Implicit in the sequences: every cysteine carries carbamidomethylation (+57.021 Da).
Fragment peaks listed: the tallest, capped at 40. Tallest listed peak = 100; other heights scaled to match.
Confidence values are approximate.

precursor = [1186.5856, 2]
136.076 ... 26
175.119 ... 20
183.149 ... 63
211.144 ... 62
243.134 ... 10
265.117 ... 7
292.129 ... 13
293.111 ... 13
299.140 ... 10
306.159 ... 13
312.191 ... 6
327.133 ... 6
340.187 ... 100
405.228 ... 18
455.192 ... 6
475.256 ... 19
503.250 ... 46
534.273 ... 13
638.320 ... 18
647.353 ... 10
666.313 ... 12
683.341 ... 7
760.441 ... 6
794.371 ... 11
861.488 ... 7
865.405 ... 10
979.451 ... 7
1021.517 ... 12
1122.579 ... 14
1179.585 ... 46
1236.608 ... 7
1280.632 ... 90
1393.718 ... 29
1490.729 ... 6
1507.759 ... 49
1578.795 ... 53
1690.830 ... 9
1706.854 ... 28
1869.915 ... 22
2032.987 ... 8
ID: PLEYYQANITGTCTLLEVMR
Est. probability: 0.99
PTMs: only the fixed ones
Molecular formula: C104H166N26O33S2
Matched intensity: 96%
Bonds covered: 17 of 19
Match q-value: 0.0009
Order not fixed by the main ion series: P1-L2, G11-T12
Explained peaks: imm. Y (136.08); y1 (175.12); a2 (183.15); b2 (211.14); internal LE (243.13); internal EY-CO (265.12); internal YQ (292.13); internal EY (293.11); internal YY-CO (299.14); y2 (306.16); a3 (312.19); internal YY (327.13); b3 (340.19); y3 (405.23); internal YYQ (455.19); a4 (475.26); b4 (503.25); y4 (534.27); a5 (638.32); y5 (647.35); b5 (666.31); y6 (760.44); b6 (794.37); y7 (861.49); b7 (865.41); b8 (979.45); y8 (1021.52); y10 (1179.59); y11 (1280.63); y12 (1393.72); y13-NH3 (1490.73); y13 (1507.76); y14 (1578.80); y15 (1706.85); y16 (1869.92); y17 (2032.99)

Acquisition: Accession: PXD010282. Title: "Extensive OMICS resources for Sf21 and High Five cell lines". The study covers Spodoptera frugiperda and Trichoplusia ni. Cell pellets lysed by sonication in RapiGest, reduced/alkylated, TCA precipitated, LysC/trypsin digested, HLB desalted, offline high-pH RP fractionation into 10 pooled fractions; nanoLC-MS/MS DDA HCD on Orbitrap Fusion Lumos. The digestion used trypsin. Peaks come from MaxQuant's processed lists, in which most multiply charged fragments are given as 1+.